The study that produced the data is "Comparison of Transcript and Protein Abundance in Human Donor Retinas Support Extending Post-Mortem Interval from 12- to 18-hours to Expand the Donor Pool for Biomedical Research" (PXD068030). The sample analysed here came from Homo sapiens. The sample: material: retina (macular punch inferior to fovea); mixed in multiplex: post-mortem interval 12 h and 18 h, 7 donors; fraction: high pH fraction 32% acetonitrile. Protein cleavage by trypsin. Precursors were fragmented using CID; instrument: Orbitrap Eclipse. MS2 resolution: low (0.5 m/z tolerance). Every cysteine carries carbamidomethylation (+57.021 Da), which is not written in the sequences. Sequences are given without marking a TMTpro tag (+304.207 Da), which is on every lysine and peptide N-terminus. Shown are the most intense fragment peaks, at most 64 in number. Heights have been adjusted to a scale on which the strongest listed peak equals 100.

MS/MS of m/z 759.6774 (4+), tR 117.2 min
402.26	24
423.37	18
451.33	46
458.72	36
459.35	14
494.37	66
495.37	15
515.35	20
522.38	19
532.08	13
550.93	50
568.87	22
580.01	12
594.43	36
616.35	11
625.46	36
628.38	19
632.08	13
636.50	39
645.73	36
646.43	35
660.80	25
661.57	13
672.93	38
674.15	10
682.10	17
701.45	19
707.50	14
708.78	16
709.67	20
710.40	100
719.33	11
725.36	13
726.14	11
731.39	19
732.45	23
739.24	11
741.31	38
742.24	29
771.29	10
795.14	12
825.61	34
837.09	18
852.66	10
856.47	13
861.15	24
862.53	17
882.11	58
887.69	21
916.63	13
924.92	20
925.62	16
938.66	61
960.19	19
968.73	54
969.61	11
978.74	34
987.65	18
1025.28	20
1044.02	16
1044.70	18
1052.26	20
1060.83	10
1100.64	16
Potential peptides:
- NIAELAALSQDELTSILGNAANAK (confident, 99%)
Molecular formula: C119[13C]14H225N31[15N]4O44; Theoretical neutral mass: 3034.6796 Da; Error: +0.3 ppm; Bonds covered: 13 of 23; Protein match: DNA repair endonuclease XPF (ERCC4, Q92889); Location: 872-895; Species: Homo sapiens; Precursor neutral mass: 3034.680 Da; Residues the ladder does not order: N1-E4, L5-A6, S9-Q10, D11-E12, S15-L17, G18-A20
Peak assignments:
ion	m/z
y_1	451.33
b_2-NH3	515.35
y_2	522.38
y_10²⁺	632.08
y_3	636.50
y_4	707.50
b_4	732.45
y_12²⁺	739.24
b_13²⁺	837.09
y_14²⁺	861.15
b_14²⁺	887.69
b_6	916.63
y_16²⁺	968.73
b_16-H2O²⁺	978.74
b_7 or b_16²⁺	987.65
y_17²⁺	1025.28
b_17²⁺	1044.02
y_18²⁺	1060.83
b_8	1100.64